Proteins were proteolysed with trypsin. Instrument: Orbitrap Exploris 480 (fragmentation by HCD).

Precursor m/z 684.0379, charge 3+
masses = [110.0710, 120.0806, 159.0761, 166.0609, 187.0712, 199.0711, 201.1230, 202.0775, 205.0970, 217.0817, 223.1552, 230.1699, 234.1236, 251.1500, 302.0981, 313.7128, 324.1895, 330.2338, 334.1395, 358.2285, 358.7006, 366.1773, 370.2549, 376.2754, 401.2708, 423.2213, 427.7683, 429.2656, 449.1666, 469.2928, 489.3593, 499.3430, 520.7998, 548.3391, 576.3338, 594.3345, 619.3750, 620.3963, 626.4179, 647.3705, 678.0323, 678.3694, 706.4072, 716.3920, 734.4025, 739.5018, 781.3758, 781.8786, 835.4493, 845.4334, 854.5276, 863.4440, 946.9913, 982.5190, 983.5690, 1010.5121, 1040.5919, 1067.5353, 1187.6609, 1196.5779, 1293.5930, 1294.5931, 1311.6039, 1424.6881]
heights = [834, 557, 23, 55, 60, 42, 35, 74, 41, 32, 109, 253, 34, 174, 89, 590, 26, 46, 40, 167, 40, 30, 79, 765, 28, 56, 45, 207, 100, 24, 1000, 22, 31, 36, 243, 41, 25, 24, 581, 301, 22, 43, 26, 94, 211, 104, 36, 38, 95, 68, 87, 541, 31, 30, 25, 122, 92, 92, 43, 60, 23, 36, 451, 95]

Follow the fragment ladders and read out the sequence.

Taking the precursor at m/z 684.0379 with its charge of 3+, we get a neutral mass of 2049.092 Da.

y series, read from the C-terminus, beginning at water plus a proton (19.018):
y1 376.2754: +357.2576 = K(+229.16)
y2 489.3593: +113.0839 = L/I
y3 626.4179: +137.0586 = H
y4 739.5018: +113.0839 = L/I
y5 854.5276: +115.0258 = D
y6 983.5690: +129.0414 = E
y7 1040.5919: +57.0229 = G
y8 1187.6609: +147.0690 = F
Final y -> MH+: 862.44 = residues left unassigned

Start at 1.007 (a proton) and follow the b series from the N-terminus:
b1 358.2285: +357.2212 = Q with the terminal +229.16
b2 429.2656: +71.0371 = A
b3 576.3338: +147.0682 = F
b4 647.3705: +71.0367 = A
b5 734.4025: +87.0320 = S
b6 863.4440: +129.0415 = E
b7 1010.5121: +147.0681 = F
b8 1067.5353: +57.0232 = G
b9 1196.5779: +129.0426 = E
b10 1311.6039: +115.0260 = D
b11 1424.6881: +113.0842 = L/I
Final b -> MH+ less water: 607.40 = residues left unassigned

Record: peptide (tmt)-QAFASEFGEDIHLK(tmt), matched; mass 2049.094 Da, calculated. These steps cannot tell L from I.

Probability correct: 99%
What each peak is: 489.3593 = y2 | 110.0710 = imm(H) | 376.2754 = y1 | 313.7128 = y3²⁺ | 626.4179 = y3 | 120.0806 = imm(F) | 863.4440 = b6 | 1311.6039 = b10 | 647.3705 = b4 | 230.1699 = tag ion | 576.3338 = b3 | 734.4025 = b5 | 429.2656 = b2 | 251.1500 = internal-IH | 358.2285 = b1 | 1010.5121 = b7 | 223.1552 = internal-IH-CO | 739.5018 = y4 | 449.1666 = internal-FGED | 1424.6881 = b11 | 835.4493 = a6 | 716.3920 = b5-H2O | 1067.5353 = b8 | 1040.5919 = y7 | 302.0981 = internal-GED | 854.5276 = y5 | 370.2549 = y4²⁺ | 845.4334 = b6-H2O | 187.0712 = internal-GE | 1196.5779 = b9 | 330.2338 = a1 | 427.7683 = y5²⁺ | 1187.6609 = y8 | 678.3694 = precursor-H2O³⁺ 13C | 199.0711 = internal-SE-H2O | 205.0970 = internal-FG | 594.3345 = y8²⁺ | 334.1395 = internal-EFG | 781.8786 = b12²⁺ 13C | 1294.5931 = b10-H2O 13C | 781.3758 = b12²⁺ | 548.3391 = a3 | 217.0817 = internal-SE | 520.7998 = y7²⁺ | 982.5190 = a7 | 366.1773 = internal-DIH | 401.2708 = a2 | 706.4072 = a5 | 983.5690 = y6 | 619.3750 = a4 | 1293.5930 = b10-H2O | 159.0761 = internal-AS | 678.0323 = precursor-H2O³⁺